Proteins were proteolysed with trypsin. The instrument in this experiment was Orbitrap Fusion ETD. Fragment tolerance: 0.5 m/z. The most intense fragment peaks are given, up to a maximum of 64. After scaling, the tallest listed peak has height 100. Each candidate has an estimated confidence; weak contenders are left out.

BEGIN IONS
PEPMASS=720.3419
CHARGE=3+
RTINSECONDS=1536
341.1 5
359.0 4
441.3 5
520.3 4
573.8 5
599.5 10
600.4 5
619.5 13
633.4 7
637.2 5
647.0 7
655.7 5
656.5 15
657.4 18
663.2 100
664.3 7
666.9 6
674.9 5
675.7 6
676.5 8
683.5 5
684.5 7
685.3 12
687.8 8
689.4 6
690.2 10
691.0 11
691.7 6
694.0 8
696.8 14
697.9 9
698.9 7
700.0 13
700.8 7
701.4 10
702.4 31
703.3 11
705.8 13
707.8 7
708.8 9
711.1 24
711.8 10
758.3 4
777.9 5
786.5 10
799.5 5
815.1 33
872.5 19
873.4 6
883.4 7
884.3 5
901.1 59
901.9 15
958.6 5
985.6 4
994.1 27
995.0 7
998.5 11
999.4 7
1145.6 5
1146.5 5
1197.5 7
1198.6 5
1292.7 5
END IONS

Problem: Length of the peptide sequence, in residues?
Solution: 21 amino acid residues.

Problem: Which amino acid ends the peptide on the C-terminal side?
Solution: It is arginine (R).

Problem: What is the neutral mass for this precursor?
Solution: 2158.004 Da, the result of (m/z minus 1.00728) times 3.

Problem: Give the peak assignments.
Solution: 702.4 [y6], 786.5 [y15 2+], 815.1 [y16 2+], 872.5 [y17 2+], 994.1 [y19 2+], 663.2 [y19 3+], 696.8 [y20 3+], 1145.6 [b12], 685.3 [y6-NH3], 901.1 [y18 2+ or b18 2+], 703.3 [y6 isotope], 1146.5 [b12 isotope]

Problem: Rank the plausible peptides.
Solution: ATWGDGGDNSPSNVVSKQPSR
Posterior probability: 0.99